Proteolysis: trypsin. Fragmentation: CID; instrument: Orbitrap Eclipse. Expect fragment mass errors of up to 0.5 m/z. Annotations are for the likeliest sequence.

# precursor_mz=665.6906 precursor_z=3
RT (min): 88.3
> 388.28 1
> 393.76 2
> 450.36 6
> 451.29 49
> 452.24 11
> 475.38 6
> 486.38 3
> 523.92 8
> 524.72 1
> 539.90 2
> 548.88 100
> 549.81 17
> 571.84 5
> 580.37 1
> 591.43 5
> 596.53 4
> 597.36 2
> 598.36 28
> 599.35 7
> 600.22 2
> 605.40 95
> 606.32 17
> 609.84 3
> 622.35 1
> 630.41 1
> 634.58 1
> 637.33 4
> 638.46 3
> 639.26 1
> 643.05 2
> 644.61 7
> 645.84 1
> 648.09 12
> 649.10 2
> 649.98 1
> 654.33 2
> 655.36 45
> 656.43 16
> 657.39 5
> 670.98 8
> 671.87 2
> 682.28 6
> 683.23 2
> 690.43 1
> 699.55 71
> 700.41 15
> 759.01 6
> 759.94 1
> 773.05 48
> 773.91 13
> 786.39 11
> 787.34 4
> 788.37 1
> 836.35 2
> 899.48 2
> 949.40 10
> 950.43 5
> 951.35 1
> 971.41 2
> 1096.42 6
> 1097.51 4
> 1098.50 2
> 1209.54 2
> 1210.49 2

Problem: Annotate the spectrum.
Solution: 451.29 is y1+, 598.36 is y2+, 655.36 is y3+, 786.39 is y4+, 899.48 is y5+, 450.36 is y5++, 523.92 is y6++, 682.28 is b3+, 836.35 is b5+, 949.40 is b6+, 475.38 is b6++, 1096.42 is b7+, 548.88 is b7++, 1209.54 is b8+, 605.40 is b8++, 670.98 is b9++, 699.55 is b10++, 773.05 is b11++, 637.33 is y3-H2O+, 599.35 is y2+ isotope, 656.43 is y3+ isotope, 683.23 is b3+ isotope, 787.34 is y4+ isotope, 950.43 is b6+ isotope, 1097.51 is b7+ isotope, 1210.49 is b8+ isotope

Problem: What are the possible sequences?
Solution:
#1 [TMTpro]-FDDPGLM[Oxidation]LMGFK[TMTpro]	confident, 99%

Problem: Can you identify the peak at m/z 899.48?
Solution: The peak at m/z 899.48 belongs to y5+, i.e. the last 5 residues (LMGFK), charge 1+.

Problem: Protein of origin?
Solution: X-ray repair cross-complementing protein 6 (XRCC6, P12956), residues 340 to 351.

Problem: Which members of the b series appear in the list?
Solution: b3, b5, b6, b7, b8, b9, b10 and b11.